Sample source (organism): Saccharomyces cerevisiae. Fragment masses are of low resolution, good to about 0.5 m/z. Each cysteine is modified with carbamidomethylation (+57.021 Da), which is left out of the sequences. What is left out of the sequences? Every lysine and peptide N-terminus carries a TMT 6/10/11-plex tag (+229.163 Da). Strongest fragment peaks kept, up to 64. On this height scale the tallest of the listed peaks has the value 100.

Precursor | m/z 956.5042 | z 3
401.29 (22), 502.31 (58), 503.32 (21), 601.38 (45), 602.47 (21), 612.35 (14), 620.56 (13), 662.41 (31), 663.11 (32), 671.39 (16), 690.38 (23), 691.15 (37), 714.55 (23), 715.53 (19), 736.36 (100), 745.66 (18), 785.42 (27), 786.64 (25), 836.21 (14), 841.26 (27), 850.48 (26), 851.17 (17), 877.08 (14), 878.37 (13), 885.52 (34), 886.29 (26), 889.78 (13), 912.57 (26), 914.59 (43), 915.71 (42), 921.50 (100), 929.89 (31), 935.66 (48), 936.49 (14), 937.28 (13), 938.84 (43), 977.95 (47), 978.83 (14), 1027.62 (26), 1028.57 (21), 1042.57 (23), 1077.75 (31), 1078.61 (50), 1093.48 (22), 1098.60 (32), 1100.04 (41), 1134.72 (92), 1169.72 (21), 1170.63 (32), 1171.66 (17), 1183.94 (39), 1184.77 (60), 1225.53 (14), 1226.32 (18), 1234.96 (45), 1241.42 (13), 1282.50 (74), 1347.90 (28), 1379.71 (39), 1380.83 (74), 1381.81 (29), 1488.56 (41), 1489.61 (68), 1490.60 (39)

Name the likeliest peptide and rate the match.
FLEEDTEM[+15.9949]TM[+15.9949]PIAAIEALVTLLR (prob. 99%)

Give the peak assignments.
- 401.29: y3+
- 502.31: y4+
- 503.32: y4+ iso1
- 601.38: y5+
- 602.47: y5+ iso1
- 671.39: b9++
- 690.38: y13++
- 714.55: y6+
- 785.42: y7+
- 885.52: b13++
- 914.59: y8+
- 977.95: b15++
- 1027.62: y9+
- 1028.57: y9+ iso1
- 1077.75: b17++
- 1093.48: b7+
- 1098.60: y10+
- 1169.72: y11+
- 1183.94: b19++
- 1379.71: y13+
- 1488.56: b10+